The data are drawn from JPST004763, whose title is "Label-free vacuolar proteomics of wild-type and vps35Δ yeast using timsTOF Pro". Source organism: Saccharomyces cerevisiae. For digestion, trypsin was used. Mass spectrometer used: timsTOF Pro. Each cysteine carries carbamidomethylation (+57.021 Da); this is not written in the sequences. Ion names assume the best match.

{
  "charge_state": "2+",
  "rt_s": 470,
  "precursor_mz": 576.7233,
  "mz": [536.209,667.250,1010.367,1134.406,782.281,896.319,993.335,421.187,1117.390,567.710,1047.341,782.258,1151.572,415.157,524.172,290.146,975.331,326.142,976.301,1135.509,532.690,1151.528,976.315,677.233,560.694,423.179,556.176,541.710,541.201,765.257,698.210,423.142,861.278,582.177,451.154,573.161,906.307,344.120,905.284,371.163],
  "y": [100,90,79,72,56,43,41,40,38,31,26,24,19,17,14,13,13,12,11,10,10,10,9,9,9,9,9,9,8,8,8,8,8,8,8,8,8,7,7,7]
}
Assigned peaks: 536.209 y4, 667.250 y5, 1010.367 y8, 782.281 y6, 896.319 y7, 993.335 y8-NH3, 421.187 y3, 567.710 parent-H2O 2+, 415.157 internal ANND, 290.146 y2, 532.690 y9-NH3 2+, 541.201 y9 2+, 765.257 y6-NH3, 344.120 internal NND, 371.163 b4
Proposed peptides:
#1 AANNDMDMDR - 0.99
PTMs: none | Precursor error: -1.3 ppm | Matched intensity: 60% | Bonds covered: 8 of 9 | Source protein: Serine/threonine-protein kinase TOR1 (TOR1, P35169) | Position in protein: 16-25 | Taxon: Saccharomyces cerevisiae